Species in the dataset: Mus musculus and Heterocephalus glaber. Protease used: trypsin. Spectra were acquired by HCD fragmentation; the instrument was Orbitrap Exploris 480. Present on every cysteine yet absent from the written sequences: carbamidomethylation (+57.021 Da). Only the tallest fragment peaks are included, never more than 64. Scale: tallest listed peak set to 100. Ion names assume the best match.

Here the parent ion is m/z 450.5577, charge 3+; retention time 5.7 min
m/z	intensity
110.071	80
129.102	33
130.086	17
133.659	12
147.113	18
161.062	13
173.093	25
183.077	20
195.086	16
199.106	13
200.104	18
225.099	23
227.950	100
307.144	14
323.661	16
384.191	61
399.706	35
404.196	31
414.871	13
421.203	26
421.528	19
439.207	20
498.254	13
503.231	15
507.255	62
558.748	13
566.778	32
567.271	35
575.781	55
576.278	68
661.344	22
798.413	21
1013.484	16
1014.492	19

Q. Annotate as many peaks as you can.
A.
* 110.071 = imm. H
* 576.278 = y9^2+ isotope
* 507.255 = y8^2+
* 384.191 = y9^3+
* 575.781 = y9^2+
* 567.271 = y9-17^2+
* 399.706 = y6^2+
* 129.102 = y1-18
* 566.778 = y9-18^2+
* 404.196 = y3
* 225.099 = int(HS)
* 661.344 = y5
* 798.413 = y6
* 183.077 = b2-17
* 1014.492 = y8 isotope
* 200.104 = b2
* 147.113 = y1
* 130.086 = y1-17
* 1013.484 = y8
* 307.144 = y2
* 498.254 = y8-18^2+
* 199.106 = int(TP)

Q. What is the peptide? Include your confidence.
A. AQHSQHRTPCK (confident, 99%)